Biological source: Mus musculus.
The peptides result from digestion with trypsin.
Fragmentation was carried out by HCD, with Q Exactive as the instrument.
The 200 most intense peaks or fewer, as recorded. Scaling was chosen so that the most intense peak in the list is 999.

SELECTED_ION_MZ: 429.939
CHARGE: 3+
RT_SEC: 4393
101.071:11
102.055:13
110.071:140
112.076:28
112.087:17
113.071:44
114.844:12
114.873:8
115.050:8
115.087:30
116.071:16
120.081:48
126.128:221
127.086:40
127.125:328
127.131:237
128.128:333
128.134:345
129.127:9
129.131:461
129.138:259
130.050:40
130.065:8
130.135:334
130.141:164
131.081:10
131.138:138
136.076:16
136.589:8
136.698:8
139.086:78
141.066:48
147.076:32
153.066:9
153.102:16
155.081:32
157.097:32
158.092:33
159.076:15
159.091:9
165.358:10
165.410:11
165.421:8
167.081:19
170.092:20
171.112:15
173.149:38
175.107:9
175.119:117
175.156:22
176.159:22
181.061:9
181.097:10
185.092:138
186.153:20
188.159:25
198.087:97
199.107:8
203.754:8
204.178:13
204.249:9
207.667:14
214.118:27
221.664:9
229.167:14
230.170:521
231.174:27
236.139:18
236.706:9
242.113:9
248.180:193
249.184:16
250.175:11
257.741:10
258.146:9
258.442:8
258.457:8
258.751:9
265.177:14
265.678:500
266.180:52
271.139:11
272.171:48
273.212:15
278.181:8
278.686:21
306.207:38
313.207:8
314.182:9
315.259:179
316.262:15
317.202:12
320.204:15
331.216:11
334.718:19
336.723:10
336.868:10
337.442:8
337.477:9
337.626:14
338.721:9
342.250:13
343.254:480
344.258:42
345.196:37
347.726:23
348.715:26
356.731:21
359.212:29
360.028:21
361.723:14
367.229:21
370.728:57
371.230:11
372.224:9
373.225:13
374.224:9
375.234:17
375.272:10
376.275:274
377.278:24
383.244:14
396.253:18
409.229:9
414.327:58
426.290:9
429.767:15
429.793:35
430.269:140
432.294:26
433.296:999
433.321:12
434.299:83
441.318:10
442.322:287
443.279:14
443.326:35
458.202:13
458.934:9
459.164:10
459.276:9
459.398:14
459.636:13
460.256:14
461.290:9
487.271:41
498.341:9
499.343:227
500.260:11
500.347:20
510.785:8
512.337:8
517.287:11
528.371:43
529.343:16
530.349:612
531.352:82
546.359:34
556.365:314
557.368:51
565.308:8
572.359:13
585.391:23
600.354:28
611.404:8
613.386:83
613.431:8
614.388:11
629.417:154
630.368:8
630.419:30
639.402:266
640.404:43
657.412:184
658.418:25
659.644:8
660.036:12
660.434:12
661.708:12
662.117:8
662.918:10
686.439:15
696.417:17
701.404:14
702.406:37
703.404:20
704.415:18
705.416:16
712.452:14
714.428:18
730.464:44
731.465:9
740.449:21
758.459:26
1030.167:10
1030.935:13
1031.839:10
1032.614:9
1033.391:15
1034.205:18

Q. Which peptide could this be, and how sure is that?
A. [TMT6plex]-LVGGTTPGK[TMT6plex]
Assignment confidence: 0.99

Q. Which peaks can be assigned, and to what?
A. y2 433.296, y3 530.349, whole tag 230.170, y3^2 265.678, b1 343.254, reporter 129.131, reporter 128.134, reporter 130.135, reporter 128.128, reporter 127.125, b4 556.365, b2 442.322, y1 376.275, b5-H2O 639.402, reporter 129.138, reporter 127.131, b3 499.343, reporter 126.128, b5 657.412, a1 315.259, reporter 130.141, a5 629.417, reporter 131.138, y4-H2O 613.386, y2+i 434.299, y3+i 531.352, a2 414.327, y3^2+i 266.180, b4+i 557.368, internal GT-H2O 141.066, a6 730.464, a4 528.371, b5-H2O+i 640.404, b1+i 344.258, internal PG-CO 127.086, b2+i 443.326, internal PG 155.081, internal VG 157.097, a5+i 630.419, internal VGG 214.118, whole tag+i 231.174, b6 758.459, b5+i 658.418, y1+i 377.278, b6-H2O 740.449, b3+i 500.347, y5-H2O 714.428, internal TP-CO 171.112, a1+i 316.262, internal GT 159.076, y4-H2O+i 614.388, internal TP-H2O 181.097, internal GT-CO 131.081, reporter 129.127, a6+i 731.465, y3-H2O 512.337, internal TP 199.107, internal GG 115.050

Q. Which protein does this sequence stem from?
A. Succinate--CoA ligase [ADP/GDP-forming] subunit alpha, mitochondrial (Suclg1, Q9WUM5), residues 82 to 90.

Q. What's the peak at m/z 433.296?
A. The ion y2 gives the peak at m/z 433.296; it corresponds to the last 2 residues (GK), charge 1+.

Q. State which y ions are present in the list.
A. y1, y2 and y3.